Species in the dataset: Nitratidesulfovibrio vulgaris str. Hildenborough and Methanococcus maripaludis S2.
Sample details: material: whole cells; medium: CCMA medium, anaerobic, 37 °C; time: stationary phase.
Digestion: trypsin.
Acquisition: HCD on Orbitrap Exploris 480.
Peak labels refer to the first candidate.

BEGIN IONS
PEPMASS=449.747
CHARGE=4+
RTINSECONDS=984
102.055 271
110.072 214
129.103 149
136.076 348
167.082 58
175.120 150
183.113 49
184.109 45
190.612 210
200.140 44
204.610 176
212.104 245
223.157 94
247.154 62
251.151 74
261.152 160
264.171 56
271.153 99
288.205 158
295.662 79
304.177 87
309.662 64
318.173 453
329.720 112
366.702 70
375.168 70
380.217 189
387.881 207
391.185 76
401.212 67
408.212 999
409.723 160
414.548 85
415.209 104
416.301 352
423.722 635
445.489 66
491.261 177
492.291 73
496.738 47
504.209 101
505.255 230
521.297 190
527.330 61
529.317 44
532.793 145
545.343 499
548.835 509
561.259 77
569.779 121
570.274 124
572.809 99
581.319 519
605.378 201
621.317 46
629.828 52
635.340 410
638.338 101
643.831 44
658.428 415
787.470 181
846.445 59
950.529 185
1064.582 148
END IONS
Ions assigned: immonium E 102.055 | immonium H 110.072 | immonium Y 136.076 | y1 175.120 | NP-CO internal 184.109 | y3-NH3²⁺ 200.140 | b3²⁺ 204.610 | NP internal 212.104 | HL-CO internal 223.157 | HL internal 251.151 | b4²⁺ 261.152 | y4-H2O²⁺ 264.171 | b2 271.153 | y2 288.205 | b5-NH3²⁺ 309.662 | b5²⁺ 318.173 | y5²⁺ 329.720 | b6²⁺ 366.702 | PNY internal 375.168 | a3 380.217 | y9³⁺ 387.881 | b3-NH3 391.185 | b3 408.212 | b7-NH3²⁺ 415.209 | y3 416.301 | b7²⁺ 423.722 | precursor-NH3⁴⁺ 445.489 | b8-NH3²⁺ 496.738 | PNYE internal 504.209 | b8²⁺ 505.255 | b4 521.297 | y4-H2O 527.330 | y8²⁺ 532.793 | y4 545.343 | b9-NH3²⁺ 561.259 | b9²⁺ 569.779 | y9-NH3²⁺ 572.809 | y9²⁺ 581.319 | y10-NH3²⁺ 629.828 | b5 635.340 | y10²⁺ 638.338 | y5 658.428 | y6 787.470 | b7 846.445 | y7 950.529 | y8 1064.582
First choice: RNHLNPNYELEKLR (prob. 0.99)
Mods: none; Monoisotopic mass: 1794.9489 Da; Share of listed intensity explained: 80%; Residues the ladder does not order: R1-N2